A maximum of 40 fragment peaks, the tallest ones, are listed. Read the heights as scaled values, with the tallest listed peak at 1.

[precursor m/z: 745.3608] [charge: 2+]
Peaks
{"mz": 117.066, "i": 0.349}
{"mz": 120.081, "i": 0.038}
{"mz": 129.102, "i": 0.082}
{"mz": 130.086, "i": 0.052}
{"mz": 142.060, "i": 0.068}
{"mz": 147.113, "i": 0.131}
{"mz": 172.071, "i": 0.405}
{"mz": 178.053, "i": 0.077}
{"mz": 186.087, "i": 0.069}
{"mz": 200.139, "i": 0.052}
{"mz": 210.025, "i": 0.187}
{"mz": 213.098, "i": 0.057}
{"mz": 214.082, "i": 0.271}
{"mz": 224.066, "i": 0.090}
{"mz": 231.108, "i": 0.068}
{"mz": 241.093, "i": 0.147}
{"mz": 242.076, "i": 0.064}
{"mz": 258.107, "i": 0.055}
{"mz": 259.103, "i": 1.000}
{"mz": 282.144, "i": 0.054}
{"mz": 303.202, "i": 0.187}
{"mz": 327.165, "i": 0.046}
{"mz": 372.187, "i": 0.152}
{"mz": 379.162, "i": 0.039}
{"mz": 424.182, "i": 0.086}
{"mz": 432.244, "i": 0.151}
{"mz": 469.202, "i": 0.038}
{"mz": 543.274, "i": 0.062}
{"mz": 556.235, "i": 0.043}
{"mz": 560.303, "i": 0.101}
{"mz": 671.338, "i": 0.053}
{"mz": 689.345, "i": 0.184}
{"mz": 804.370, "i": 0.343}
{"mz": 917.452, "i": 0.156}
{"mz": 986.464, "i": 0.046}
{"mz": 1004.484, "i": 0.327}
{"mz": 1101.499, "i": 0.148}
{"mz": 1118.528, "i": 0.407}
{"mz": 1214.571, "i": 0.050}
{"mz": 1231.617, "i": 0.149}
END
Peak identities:
y1 +K	147.113
y3 +GV	303.202
y4 +E	432.244
y5 +Q	560.303
y6 +E	689.345
y7 +D	804.370
y8 +L	917.452
y9 +S	1004.484
y10 +N	1118.528
y11 +L	1231.617
b2 +(+57.02)-SN	259.103
b3 +L	372.187
y1-18	129.102
y1-17	130.086
y5-17	543.274
y6-18	671.338
y10-17	1101.499
b2-18	241.093
b2-17	242.076
b4-17	469.202
b5-17	556.235
a1	117.066
a2	231.108
EQ internal	258.107
Suggested sequence: (+57.02)-SNLNSLDEQEGVK, probability 0.65; or none of these, probability 0.35

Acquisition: Species of origin: Homo sapiens. Recorded for this sample: material: eccrine sweat; clinical group: healthy. The sample was digested using trypsin. The instrument in this experiment was Q Exactive Plus. Peaks come from MaxQuant's processed lists, in which most multiply charged fragments are given as 1+.